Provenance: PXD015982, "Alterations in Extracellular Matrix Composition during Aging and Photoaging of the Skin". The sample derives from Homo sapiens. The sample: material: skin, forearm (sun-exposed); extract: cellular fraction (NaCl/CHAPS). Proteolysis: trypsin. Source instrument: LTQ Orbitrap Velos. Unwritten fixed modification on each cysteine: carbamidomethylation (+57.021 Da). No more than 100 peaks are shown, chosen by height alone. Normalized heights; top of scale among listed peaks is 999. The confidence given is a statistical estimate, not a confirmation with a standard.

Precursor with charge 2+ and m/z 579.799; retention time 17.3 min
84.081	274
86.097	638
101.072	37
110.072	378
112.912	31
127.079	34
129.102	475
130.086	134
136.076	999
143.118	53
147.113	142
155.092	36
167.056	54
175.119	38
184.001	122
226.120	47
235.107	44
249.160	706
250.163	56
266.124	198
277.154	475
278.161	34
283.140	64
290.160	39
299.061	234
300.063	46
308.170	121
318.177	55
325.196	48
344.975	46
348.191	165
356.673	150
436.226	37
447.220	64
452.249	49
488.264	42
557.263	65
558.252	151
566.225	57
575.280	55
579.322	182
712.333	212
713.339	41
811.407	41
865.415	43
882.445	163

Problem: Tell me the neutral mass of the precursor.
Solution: M = (m/z − 1.00728) × 2 = 1157.583 Da.

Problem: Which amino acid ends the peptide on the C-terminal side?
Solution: Lysine, symbol K.

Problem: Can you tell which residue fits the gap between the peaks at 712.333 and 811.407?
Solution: The separation is 99.074, consistent with valine (V) at residue mass 99.068.

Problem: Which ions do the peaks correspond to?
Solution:
y1 +K 147.11
y3 +GN 318.18
y4 +E 447.22
y5 +Q 575.28
y6 +H 712.33
y6^2 356.67
y7 +V 811.41
y8 +A 882.45
b2 +LY 277.15
b3 +A 348.19
y1-H2O 129.10
y1-NH3 130.09
y5-H2O 557.26
y5-NH3 558.25
y8-NH3 865.42
a2 249.16
int. YA 235.11
int. HQ 266.12
int. AVH 308.17
immonium K-NH3 84.08
immonium L/I 86.10
immonium Q 101.07
immonium H 110.07
immonium Y 136.08
a2 iso1 250.16
b2 iso1 278.16
y6 iso1 713.34

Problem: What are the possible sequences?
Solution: LYAVHQEGNK
Probability: 0.99

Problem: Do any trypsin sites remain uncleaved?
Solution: None were missed.

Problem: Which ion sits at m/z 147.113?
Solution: For m/z 147.113, the assignment is y1: the last residue (K), charge 1+.